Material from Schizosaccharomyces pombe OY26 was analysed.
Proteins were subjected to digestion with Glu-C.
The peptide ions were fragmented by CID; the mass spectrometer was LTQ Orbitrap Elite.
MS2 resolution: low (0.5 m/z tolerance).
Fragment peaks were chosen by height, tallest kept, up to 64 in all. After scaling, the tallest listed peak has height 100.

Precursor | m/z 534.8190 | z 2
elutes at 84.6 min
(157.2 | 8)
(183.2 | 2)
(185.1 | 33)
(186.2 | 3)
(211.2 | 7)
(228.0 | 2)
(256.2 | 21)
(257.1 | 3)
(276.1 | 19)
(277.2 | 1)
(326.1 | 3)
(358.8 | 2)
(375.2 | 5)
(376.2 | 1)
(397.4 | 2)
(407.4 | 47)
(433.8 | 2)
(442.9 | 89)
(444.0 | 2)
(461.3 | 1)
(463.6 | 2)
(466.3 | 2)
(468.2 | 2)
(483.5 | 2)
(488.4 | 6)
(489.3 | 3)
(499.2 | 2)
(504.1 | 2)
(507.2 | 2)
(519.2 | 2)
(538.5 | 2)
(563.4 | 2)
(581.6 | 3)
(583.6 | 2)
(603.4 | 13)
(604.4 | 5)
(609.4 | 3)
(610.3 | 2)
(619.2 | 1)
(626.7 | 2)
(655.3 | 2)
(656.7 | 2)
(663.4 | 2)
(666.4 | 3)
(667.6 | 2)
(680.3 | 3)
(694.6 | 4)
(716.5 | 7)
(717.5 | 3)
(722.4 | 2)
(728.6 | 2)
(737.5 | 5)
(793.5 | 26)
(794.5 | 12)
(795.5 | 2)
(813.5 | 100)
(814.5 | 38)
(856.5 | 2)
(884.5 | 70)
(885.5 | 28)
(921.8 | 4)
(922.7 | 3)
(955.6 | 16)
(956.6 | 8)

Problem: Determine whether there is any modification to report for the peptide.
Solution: No reportable modification.

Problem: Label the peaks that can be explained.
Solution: 276.1 y2 +KE, 375.2 y3 +V, 488.4 y4 +L, 603.4 y5 +D, 716.5 y6 +I, 813.5 y7 +P, 407.4 y7²⁺, 884.5 y8 +A, 442.9 y8²⁺, 955.6 y9 +A, 185.1 b2 +IA, 256.2 b3 +A, 466.3 b5 +PI, 793.5 b8 +DLV, 157.2 a2, 666.4 a7, 376.2 y3+i, 489.3 y4+i, 604.4 y5+i, 717.5 y6+i, 794.5 b8+i, 814.5 y7+i, 885.5 y8+i, 956.6 y9+i

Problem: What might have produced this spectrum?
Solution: IAAPIDLVKE
Confidence in the match: confident

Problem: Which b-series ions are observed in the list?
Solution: b2, b3, b5 and b8.